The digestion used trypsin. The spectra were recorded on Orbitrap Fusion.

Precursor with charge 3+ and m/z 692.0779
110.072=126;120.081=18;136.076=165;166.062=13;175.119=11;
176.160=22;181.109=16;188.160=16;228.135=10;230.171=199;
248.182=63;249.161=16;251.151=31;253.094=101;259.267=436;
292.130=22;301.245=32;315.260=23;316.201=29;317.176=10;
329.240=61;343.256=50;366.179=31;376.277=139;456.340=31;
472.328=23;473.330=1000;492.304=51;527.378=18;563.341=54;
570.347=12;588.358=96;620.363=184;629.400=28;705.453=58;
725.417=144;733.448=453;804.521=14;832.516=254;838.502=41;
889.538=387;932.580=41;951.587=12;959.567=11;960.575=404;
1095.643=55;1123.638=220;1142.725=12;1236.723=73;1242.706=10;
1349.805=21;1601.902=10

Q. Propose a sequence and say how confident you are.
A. [TMT6plex]-VYAGLVGAYIIHDPK[TMT6plex]
Confidence: 0.99

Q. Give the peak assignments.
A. y1 = 376.277 | y2 = 473.330 | y3 = 588.358 | y4 = 725.417 | y5 = 838.502 | y6 = 951.587 | y9 = 1242.706 | b1 = 329.240 | b2 = 492.304 | b3 = 563.341 | b4 = 620.363 | b5 = 733.448 | b6 = 832.516 | b7 = 889.538 | b8 = 960.575 | b9 = 1123.638 | b10 = 1236.723 | b11 = 1349.805 | b13 = 1601.902 | y3-H2O = 570.347 | a1 = 301.245 | a5 = 705.453 | a6 = 804.521 | a8 = 932.580 | a9 = 1095.643 | int(VGA) = 228.135 | int(IH) = 251.151 | int(HD) = 253.094 | int(YAG) = 292.130 | int(IHD) = 366.179 | immonium H = 110.072 | immonium Y = 136.076 | whole tag = 230.171

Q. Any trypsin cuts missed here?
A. It has none.

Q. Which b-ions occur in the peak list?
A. b1, b2, b3, b4, b5, b6, b7, b8, b9, b10, b11 and b13.